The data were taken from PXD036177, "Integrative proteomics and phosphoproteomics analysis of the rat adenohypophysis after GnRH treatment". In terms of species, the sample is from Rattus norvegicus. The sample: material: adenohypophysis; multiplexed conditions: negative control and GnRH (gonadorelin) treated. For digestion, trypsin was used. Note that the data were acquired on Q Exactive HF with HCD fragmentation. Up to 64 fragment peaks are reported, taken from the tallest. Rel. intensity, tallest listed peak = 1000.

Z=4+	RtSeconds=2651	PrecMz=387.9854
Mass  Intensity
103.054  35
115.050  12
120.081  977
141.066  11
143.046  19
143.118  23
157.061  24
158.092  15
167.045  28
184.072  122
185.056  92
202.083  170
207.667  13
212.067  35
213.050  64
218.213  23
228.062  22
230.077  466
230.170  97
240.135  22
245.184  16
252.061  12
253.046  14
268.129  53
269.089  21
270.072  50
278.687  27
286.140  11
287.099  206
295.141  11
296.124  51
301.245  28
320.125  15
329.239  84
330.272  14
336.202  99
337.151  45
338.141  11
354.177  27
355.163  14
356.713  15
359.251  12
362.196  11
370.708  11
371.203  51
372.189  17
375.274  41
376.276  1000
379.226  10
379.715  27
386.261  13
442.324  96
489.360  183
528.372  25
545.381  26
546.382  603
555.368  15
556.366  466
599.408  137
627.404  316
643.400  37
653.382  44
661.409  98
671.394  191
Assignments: y1 +K(+229.16) 376.28, y2 +L 489.36, y2²⁺ 245.18, y3 +G 546.38, y4 +D 661.41, b1 +(+229.16)-V 329.24, b2 +I 442.32, b3 +N 556.37, b4 +A 627.40, y1-NH3 359.25, y4-H2O 643.40, y5-H2O²⁺ 379.23, y5-NH3²⁺ 379.72, a1 301.25, a3 528.37, a4 599.41, internal ND-CO 202.08, internal ND 230.08, internal DGL 286.14, internal NDG 287.10, Imm-F 120.08, intact tag 230.17
Putative peptide: (+229.16)-VINAFNDGLK(+229.16)
Assignment confidence: almost certain, 99%
PTMs: a TMT 6/10/11-plex tag on the N-terminus and a TMT 6/10/11-plex tag on K10
Monoisotopic mass: 1547.9077 Da
Intensity explained: 78%
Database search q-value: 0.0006
Precursor neutral mass: 1547.912 Da